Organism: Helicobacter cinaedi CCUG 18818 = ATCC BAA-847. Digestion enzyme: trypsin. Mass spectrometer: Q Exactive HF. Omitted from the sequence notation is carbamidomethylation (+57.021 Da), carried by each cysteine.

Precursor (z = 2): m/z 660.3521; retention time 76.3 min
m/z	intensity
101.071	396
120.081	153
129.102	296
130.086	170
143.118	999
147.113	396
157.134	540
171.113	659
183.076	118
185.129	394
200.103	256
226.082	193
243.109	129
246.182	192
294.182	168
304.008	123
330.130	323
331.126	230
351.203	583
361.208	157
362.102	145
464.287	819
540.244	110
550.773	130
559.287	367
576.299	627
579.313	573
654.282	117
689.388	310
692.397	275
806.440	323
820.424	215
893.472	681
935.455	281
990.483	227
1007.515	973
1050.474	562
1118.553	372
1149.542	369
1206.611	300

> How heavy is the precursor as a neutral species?
1318.690 Da, the result of (m/z minus 1.00728) times 2.

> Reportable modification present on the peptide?
No reportable modification.

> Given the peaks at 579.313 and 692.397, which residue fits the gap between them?
Taking the difference yields 113.084, in agreement with leucine or isoleucine (L/I), residue mass 113.084.

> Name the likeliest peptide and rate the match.
IAQNSNLDLGFK
How sure: 0.99
Other contenders: none close

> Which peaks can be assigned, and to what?
1007.515 y9
464.287 y4
893.472 y8
351.203 y3
579.313 y5
157.134 a2
101.071 imm Q
147.113 y1
185.129 b2
1118.553 y10-NH3
559.287 y10-H2O^2+
806.440 y7
1206.611 y11
129.102 y1-H2O
692.397 y6
200.103 internal-AQ
990.483 y9-NH3
130.086 y1-NH3
294.182 y2
120.081 imm F
243.109 internal-QN
Probably co-isolated: AVVDDMISQDVK [z=2] - b2 171.113, y2 246.182, y3 361.208, y5 576.299, y6 689.388, y7 820.424, y8 935.455, y9 1050.474, y10 1149.542